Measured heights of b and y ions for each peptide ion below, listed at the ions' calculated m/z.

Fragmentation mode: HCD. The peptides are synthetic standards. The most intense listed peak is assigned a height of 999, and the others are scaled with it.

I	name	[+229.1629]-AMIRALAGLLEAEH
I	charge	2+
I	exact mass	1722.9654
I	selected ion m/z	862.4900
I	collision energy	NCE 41
"m/z","Rel. Int.","label"
"156.077","999","y1"
"285.119","80","y2"
"301.207","80","b1"
"356.156","110","y3"
"432.248","90","b2"
"478.799","20","b7^2+"
"485.199","30","y4"
"507.310","100","b8^2+"
"545.332","70","b3"
"563.852","180","b9^2+"
"598.283","20","y5"
"620.394","160","b10^2+"
"684.915","340","b11^2+"
"701.433","40","b4"
"720.434","100","b12^2+"
"772.470","20","b5"
"784.955","40","b13^2+"
"956.591","20","b7"
"1013.613","60","b8"
"1126.697","60","b9"
"1239.781","40","b10"
"1368.823","120","b11"
"1439.861","20","b12"
"1568.903","50","b13"

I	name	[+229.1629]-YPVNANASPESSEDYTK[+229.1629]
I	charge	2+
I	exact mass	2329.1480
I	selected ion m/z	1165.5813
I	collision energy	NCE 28
"m/z","Rel. Int.","label"
"376.276","190","y1"
"393.234","999","b1"
"477.323","130","y2"
"589.355","170","b3"
"640.387","569","y3"
"703.398","120","b4"
"755.414","120","y4"
"774.435","140","b5"
"888.478","90","b6"
"959.515","200","b7"
"969.468","539","y16^2+"
"971.488","90","y6"
"1046.547","290","b8"
"1058.520","150","y7"
"1272.642","100","b10"
"1284.616","500","y9"
"1371.648","230","y10"
"1442.685","120","y11"
"1556.728","150","y12"
"1627.765","70","y13"
"1690.776","110","b14"
"1937.929","90","y16"

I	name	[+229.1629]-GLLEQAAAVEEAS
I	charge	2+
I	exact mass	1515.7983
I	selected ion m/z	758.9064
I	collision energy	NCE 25
"m/z","Rel. Int.","label"
"106.050","45","y1"
"177.087","68","y2"
"306.130","91","y3"
"400.276","23","b2"
"435.172","136","y4"
"513.360","45","b3"
"534.241","45","y5"
"642.402","91","b4"
"770.461","182","b5"
"841.498","272","b6"
"912.535","500","b7"
"983.572","999","b8"
"1082.641","613","b9"
"1211.683","182","b10"
"1340.726","45","b11"